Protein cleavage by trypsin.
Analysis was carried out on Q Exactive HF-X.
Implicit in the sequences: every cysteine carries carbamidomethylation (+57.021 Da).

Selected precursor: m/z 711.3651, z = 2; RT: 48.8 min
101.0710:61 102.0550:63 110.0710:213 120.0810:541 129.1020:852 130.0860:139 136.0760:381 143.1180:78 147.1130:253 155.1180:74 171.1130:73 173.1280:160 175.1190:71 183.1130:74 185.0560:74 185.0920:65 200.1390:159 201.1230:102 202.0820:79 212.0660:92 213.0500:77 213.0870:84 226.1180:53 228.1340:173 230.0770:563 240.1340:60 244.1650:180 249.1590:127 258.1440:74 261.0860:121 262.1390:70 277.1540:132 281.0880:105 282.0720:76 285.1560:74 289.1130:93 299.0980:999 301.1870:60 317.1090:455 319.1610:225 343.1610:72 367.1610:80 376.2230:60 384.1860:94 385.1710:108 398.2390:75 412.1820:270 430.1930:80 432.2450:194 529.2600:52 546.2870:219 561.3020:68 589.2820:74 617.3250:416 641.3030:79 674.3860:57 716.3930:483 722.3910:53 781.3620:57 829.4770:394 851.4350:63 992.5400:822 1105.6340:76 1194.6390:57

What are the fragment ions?
* 129.1020 = y1-18
* 130.0860 = y1-17
* 136.0760 = imm(Y)
* 143.1180 = internal VA-28
* 147.1130 = y1
* 171.1130 = internal VA
* 173.1280 = internal SI-28
* 183.1130 = internal SI-18
* 200.1390 = internal NI-28
* 201.1230 = internal SI
* 202.0820 = a2
* 212.0660 = b2-18
* 213.0500 = b2-17
* 228.1340 = internal NI
* 230.0770 = b2
* 249.1590 = internal IY-28
* 262.1390 = y2
* 277.1540 = internal IY
* 285.1560 = internal VAN
* 289.1130 = a3
* 299.0980 = b3-18
* 317.1090 = b3
* 319.1610 = y3
* 376.2230 = internal YIV
* 398.2390 = internal IVAN
* 412.1820 = b4-18
* 430.1930 = b4
* 432.2450 = y4
* 529.2600 = y5-17
* 546.2870 = y5
* 617.3250 = y6
* 716.3930 = y7
* 829.4770 = y8
* 992.5400 = y9
* 1105.6340 = y10

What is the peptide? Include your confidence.
DNSIYIVANIGDK
Est. probability: 0.99
Lower-ranked matches: none close

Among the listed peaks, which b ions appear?
b2, b3 and b4.